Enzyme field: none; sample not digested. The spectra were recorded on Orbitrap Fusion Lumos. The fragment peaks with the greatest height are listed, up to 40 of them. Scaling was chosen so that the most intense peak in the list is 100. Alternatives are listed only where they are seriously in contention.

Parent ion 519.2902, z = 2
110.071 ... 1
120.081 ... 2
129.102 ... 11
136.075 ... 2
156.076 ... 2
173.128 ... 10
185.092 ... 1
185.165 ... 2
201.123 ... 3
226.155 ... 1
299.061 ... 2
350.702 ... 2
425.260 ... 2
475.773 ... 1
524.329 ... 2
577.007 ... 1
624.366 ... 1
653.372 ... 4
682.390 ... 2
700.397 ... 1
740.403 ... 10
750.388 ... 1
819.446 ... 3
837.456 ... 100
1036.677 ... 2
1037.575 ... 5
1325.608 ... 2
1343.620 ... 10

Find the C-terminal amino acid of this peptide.
Histidine, symbol H.

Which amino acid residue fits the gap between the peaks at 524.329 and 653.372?
The two peaks differ by 129.043; this matches glutamate (E), residue mass 129.043.

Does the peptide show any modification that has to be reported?
No, none.

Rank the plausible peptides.
SLPSEVLRH, probability 0.99

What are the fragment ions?
837.46,y7
173.13,a2
740.40,y6
1037.58,parent
653.37,y5
201.12,b2
819.45,y7-H2O
682.39,internal-PSEVLR
524.33,y4
156.08,y1
425.26,y3
185.09,internal-PS
475.77,y8^2
110.07,H immonium